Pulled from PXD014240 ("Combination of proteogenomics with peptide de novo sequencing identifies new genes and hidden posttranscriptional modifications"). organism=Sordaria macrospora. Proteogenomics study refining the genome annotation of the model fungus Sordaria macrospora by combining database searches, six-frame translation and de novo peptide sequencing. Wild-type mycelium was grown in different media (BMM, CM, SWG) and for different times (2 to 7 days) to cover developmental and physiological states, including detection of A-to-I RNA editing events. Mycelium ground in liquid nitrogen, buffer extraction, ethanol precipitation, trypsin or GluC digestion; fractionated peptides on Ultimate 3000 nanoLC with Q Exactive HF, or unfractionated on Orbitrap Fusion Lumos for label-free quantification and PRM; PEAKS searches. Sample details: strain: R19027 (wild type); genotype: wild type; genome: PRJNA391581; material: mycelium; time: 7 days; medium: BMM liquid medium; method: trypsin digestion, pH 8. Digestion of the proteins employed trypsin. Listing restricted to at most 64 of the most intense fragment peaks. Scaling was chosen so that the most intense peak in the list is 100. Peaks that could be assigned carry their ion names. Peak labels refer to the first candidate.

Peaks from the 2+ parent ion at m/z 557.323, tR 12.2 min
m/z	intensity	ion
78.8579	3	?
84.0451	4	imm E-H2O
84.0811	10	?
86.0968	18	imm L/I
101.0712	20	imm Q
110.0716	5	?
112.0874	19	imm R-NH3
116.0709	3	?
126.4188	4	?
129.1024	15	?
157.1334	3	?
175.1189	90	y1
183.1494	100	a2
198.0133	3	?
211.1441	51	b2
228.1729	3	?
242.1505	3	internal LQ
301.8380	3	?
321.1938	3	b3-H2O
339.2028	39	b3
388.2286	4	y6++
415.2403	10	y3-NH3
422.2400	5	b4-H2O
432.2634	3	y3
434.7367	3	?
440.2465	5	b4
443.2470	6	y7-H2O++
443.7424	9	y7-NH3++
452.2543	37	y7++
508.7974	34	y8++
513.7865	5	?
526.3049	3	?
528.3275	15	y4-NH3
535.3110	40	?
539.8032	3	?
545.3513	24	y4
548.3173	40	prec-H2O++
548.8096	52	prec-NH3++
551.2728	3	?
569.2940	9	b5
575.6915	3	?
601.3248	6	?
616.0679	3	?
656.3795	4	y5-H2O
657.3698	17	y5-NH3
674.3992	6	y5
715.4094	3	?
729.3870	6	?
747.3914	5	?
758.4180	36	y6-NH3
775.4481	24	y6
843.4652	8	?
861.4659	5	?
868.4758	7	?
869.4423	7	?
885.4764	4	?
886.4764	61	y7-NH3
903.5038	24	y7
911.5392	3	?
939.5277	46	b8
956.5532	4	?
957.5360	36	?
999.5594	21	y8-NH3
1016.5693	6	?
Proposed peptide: PLQTELTRR
Est. probability: 99%
Lower-ranked matches: none in contention
PTMs: none | Chemical formula: C47H84N16O15 | Bond coverage: 7 of 8 | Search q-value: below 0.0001 | Source protein: 2-nitropropane dioxygenase (SMACR_03439, A0A8S8ZP41) | Residues: 2-10 | Observed mass: 1112.631 Da | Residues whose order the peaks leave open: T7-R8